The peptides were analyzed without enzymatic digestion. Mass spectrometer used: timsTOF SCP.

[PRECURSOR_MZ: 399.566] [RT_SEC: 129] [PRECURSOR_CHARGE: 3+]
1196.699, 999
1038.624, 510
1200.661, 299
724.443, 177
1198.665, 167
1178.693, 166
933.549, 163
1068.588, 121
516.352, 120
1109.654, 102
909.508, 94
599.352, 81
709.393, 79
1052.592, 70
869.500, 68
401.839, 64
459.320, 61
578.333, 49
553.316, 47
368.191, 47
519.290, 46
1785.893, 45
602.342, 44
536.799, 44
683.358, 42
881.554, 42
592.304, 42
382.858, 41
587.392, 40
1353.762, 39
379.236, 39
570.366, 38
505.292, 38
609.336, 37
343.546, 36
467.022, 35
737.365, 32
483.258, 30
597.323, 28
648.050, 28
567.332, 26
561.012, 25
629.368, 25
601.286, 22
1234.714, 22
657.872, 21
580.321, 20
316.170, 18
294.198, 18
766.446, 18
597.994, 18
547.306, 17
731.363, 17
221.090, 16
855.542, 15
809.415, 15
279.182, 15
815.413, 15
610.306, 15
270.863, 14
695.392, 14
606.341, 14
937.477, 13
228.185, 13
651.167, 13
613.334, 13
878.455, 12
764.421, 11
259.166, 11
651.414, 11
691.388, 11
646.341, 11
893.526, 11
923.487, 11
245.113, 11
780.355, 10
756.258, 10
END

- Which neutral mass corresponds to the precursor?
  In daltons, 1195.676, from (m/z − 1.00728) × 3.

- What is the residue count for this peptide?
  The peptide has 11 residues.

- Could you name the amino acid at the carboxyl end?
  Residue: lysine (K).

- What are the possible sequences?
  1) SAWKHAGALKK, very strong

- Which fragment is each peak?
  y4 at 459.320; y5 at 516.352; y6 at 587.392; y6 2+ at 294.198; y7 at 724.443; y9 at 1038.624; y10 at 1109.654; b5 at 610.306; b8 at 809.415; y6-NH3 at 570.366; b5-H2O at 592.304; prec at 1196.699

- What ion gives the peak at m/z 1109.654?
  The ion y10 accounts for m/z 1109.654: the last 10 residues (AWKHAGALKK), charge 1+.

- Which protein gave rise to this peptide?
  E3 ubiquitin-protein ligase UBR3 (UBR3, Q6ZT12), residues 1585 to 1595.

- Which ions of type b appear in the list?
  b5 and b8.